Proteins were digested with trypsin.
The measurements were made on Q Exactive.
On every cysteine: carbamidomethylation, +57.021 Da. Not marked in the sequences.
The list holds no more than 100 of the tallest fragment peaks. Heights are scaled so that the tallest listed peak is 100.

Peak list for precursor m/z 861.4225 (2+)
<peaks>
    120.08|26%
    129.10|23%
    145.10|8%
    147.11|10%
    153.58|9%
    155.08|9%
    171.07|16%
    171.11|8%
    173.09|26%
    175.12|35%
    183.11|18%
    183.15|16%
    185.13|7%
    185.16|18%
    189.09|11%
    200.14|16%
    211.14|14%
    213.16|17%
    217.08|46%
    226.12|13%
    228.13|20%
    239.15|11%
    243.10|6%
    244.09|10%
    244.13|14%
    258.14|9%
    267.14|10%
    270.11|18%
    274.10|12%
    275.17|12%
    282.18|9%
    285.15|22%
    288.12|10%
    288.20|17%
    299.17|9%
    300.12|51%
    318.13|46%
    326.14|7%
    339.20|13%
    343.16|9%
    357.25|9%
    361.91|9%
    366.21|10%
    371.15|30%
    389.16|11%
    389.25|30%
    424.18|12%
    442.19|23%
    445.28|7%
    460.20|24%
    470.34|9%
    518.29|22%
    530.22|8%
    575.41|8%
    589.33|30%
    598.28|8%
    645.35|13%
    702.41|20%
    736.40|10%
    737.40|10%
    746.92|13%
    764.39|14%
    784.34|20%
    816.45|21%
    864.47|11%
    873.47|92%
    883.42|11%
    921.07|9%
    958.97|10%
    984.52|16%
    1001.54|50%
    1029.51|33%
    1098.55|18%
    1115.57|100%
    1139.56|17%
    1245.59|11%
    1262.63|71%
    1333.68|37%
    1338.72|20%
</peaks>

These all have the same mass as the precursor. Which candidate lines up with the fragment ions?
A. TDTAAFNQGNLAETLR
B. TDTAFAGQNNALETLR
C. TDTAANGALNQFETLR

(A)

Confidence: secure
Labelled peaks: 120.08 Imm-F; 145.10 TA-CO internal; 155.08 TA-H2O internal; 173.09 TA internal; 175.12 y1; 185.13 LA internal; 189.09 a2; 200.14 NL-CO internal; 217.08 b2; 226.12 TAA-H2O internal; 228.13 NL internal; 244.13 TAA internal; 270.11 DTA-H2O internal; 285.15 GNL internal; 288.12 DTA internal; 288.20 y2; 299.17 NLA internal; 300.12 b3-H2O; 318.13 b3; 371.15 b4-H2O; 389.16 b4; 389.25 y3; 442.19 b5-H2O; 460.20 b5; 518.29 y4; 589.33 y5; 702.41 y6; 816.45 y7; 873.47 y8; 984.52 y9-NH3; 1001.54 y9; 1098.55 y10-NH3; 1115.57 y10; 1262.63 y11; 1333.68 y12